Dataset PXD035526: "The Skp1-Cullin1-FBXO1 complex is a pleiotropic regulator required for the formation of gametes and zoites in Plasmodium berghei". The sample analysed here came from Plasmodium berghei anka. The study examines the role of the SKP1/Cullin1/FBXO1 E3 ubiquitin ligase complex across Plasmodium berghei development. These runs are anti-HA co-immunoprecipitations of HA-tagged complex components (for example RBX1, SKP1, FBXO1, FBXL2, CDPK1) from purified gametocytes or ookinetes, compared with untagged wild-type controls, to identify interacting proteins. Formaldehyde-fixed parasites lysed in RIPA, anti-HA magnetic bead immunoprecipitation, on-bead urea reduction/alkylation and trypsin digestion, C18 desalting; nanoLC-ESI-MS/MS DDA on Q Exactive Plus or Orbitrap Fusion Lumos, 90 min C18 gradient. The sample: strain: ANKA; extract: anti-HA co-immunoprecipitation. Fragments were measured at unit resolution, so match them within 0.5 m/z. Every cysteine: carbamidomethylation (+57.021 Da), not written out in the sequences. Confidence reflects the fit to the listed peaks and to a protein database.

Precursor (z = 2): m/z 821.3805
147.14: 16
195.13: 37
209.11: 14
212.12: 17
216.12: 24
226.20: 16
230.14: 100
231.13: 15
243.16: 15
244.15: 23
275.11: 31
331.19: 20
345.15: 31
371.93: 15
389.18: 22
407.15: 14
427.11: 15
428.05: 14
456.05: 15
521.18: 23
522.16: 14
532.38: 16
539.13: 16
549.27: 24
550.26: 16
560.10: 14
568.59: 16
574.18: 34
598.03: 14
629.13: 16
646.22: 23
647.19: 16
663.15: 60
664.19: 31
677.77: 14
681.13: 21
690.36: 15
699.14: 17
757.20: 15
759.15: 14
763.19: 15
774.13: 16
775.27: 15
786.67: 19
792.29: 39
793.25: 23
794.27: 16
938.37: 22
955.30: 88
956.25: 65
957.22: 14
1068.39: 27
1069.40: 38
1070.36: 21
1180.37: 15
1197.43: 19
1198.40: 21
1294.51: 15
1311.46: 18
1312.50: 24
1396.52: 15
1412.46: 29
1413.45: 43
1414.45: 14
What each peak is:
m/z 147.14: y1 +K
m/z 275.11: y2 +K
m/z 389.18: y3 +N
m/z 549.27: y4 +C
m/z 663.15: y5 +N
m/z 792.29: y6 +E
m/z 955.30: y7 +Y
m/z 1068.39: y8 +I
m/z 1197.43: y9 +E
m/z 1311.46: y10 +N
m/z 1412.46: y11 +T
m/z 230.14: b2 +TQ
m/z 331.19: b3 +T
m/z 574.18: b5 +NE
m/z 646.22: y5-NH3
m/z 938.37: y7-NH3
m/z 1294.51: y10-NH3
m/z 212.12: b2-H2O
m/z 427.11: b4-H2O
m/z 664.19: y5 13C
m/z 793.25: y6 13C
m/z 956.25: y7 13C
Leading candidate: TQTNEIYENCNKK - 0.99
Precursor error: +0.0 ppm
Intensity explained: 49%
Measured neutral mass: 1640.746 Da